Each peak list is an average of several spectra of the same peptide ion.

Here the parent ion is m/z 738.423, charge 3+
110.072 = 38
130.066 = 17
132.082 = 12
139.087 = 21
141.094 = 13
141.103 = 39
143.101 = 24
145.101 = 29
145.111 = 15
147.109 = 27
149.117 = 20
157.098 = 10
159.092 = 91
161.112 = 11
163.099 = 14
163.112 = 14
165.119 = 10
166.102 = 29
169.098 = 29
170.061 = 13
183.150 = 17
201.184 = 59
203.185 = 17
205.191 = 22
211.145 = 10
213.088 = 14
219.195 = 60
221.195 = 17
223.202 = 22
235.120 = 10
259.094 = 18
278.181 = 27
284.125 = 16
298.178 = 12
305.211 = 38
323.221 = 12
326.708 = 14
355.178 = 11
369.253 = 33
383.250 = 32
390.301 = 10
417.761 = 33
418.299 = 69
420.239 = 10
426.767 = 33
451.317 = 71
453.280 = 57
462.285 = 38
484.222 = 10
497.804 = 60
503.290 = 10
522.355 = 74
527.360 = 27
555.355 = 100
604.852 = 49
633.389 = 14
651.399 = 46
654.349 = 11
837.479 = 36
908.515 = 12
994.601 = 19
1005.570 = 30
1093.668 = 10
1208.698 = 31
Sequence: (itraq8)-IHPLSAAVDPAWEAK(itraq8)
Probability correct: 99%
Theoretical neutral mass: 2212.2466 Da; Share of listed intensity explained: 69%; Protein match: Respiratory nitrate reductase 1 alpha chain (narG, P09152); Residues whose order the peaks leave open: none
Interpreted peaks:
  110.072 imm H
  141.103 internal PA-CO
  159.092 imm W
  169.098 internal PA
  183.150 internal PL-CO
  211.145 internal PL
  213.088 internal DP
  235.120 internal HP
  278.181 b2^2
  284.125 internal DPA
  298.178 internal PLS
  305.211 intact tag
  326.708 b3^2
  355.178 internal PAW
  383.250 b4^2
  390.301 a1
  417.761 b5-H2O^2
  418.299 b1
  426.767 b5^2
  451.317 y1
  453.280 b6-H2O^2
  462.285 b6^2
  484.222 internal PAWE
  497.804 b7^2
  503.290 y6^2
  522.355 y2
  527.360 a2
  555.355 b2
  604.852 b9^2
  633.389 y3-H2O
  651.399 y3
  837.479 y4
  908.515 y5
  994.601 b7
  1005.570 y6
  1093.668 b8
  1208.698 b9

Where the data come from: The sample was taken from Escherichia coli. Acquired with HCD fragmentation.